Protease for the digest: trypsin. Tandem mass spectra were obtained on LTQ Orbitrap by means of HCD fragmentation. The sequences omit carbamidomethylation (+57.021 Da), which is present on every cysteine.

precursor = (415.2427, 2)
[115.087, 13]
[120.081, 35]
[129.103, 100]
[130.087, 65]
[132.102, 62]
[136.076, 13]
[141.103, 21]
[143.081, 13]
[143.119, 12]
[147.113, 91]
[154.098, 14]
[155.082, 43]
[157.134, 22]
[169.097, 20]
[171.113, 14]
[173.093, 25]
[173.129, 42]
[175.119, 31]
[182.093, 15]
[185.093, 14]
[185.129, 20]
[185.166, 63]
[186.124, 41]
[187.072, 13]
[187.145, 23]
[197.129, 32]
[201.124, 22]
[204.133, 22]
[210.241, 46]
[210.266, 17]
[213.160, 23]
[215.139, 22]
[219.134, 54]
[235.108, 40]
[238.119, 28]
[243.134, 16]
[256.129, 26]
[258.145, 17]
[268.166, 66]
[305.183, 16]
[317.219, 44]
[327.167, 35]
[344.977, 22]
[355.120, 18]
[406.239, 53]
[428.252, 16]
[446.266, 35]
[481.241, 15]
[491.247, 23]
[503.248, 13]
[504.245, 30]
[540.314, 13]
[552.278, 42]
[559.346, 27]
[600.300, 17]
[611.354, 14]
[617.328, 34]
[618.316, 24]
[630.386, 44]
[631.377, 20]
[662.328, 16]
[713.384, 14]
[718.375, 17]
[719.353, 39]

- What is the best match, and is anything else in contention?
  QAALEGIK
How sure: near certain
Other contenders: none

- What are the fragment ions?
  y1-18 = 129.103, y1-17 = 130.087, y1 = 147.113, b2-18 = 182.093, y3 = 317.219, precursor-18(2+) = 406.239, y4-18 = 428.252, y4 = 446.266, b6-18 = 552.278, y5 = 559.346, y6 = 630.386

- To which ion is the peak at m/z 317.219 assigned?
  Ion: y3. m/z: 317.219. Corresponds to the last 3 residues (GIK), charge 1+.

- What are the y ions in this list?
  y1, y3, y4, y5 and y6.

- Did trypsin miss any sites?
  The peptide contains none.

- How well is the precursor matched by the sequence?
  m/z (calc) = 415.2425; error = +0.4 ppm.